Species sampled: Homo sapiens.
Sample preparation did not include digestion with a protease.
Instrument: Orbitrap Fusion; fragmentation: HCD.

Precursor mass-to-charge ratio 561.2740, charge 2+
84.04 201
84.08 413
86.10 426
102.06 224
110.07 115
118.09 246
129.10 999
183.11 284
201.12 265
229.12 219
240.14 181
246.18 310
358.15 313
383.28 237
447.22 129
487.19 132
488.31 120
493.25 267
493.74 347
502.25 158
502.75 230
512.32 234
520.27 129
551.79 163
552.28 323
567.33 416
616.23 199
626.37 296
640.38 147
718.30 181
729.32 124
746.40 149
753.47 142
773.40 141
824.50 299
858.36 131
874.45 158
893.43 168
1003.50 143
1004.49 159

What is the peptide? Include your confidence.
EVM[+15.9949]EELEKV
Conf.: very high, 99%
Other candidates: nothing close

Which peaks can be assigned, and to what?
86.10 immonium L/I
84.08 immonium K-NH3
358.15 b3-H2O
246.18 y2
201.12 a2
118.09 y1
102.06 a1
229.12 b2
84.04 immonium E-H2O
616.23 b5-H2O
893.43 y7
746.40 y6
487.19 b4-H2O
858.36 b7-H2O
447.22 y7²⁺
729.32 b6-H2O
488.31 y4
Likely also present: RLLENM[+15.9949]TEV/2 at m/z 560.79, with b3 383.28, b4 512.32, b5 626.37, b6 773.40, b7 874.45, b8 1003.50